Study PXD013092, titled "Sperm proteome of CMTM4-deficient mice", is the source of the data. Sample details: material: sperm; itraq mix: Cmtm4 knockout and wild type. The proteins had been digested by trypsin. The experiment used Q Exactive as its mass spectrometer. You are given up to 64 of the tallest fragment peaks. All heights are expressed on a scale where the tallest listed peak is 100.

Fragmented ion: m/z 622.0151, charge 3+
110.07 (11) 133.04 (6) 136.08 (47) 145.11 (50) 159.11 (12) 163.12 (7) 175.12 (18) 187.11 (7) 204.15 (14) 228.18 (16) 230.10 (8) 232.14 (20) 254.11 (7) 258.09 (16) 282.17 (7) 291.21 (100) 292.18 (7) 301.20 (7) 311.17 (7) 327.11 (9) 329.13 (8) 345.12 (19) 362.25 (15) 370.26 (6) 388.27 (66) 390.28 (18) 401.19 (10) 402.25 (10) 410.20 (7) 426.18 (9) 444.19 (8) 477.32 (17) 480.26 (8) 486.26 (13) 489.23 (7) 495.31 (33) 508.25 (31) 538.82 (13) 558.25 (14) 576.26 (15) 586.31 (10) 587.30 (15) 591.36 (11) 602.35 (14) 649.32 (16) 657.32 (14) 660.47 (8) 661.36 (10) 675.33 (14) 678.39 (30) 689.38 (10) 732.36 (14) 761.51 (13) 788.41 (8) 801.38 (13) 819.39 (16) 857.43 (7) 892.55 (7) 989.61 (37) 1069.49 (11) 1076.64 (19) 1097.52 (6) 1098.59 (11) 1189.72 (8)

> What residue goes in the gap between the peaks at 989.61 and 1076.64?
The gap equals 87.03 and corresponds to serine (S), which has a residue mass of 87.03.

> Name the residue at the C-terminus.
It is lysine (K).

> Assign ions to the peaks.
291.21 y1
388.27 y2
145.11 cleaved tag
989.61 y6
495.31 y6^2+
232.14 b1
345.12 PC[Carbamidomethyl]S internal
1076.64 y7
258.09 PC[Carbamidomethyl] internal
576.26 b4
657.32 b5-H2O
675.33 b5
602.35 PMTK[iTRAQ4plex] internal
558.25 b4-H2O
204.15 a1
761.51 y4
538.82 y7^2+
159.11 SV-CO internal
327.11 PC[Carbamidomethyl]S-H2O internal
788.41 b6
1189.72 y8
444.19 PC[Carbamidomethyl]SV internal
230.10 PC[Carbamidomethyl]-CO internal
660.47 y3
892.55 y5
489.23 b3
301.20 a2
857.43 b7-H2O
187.11 SV internal
370.26 y2-H2O
133.04 Imm-C(cam)

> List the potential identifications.
[iTRAQ4plex]-SPC[Carbamidomethyl]SVLSPMTK[iTRAQ4plex]PK[iTRAQ4plex]
Match probability: 0.99
Next best: none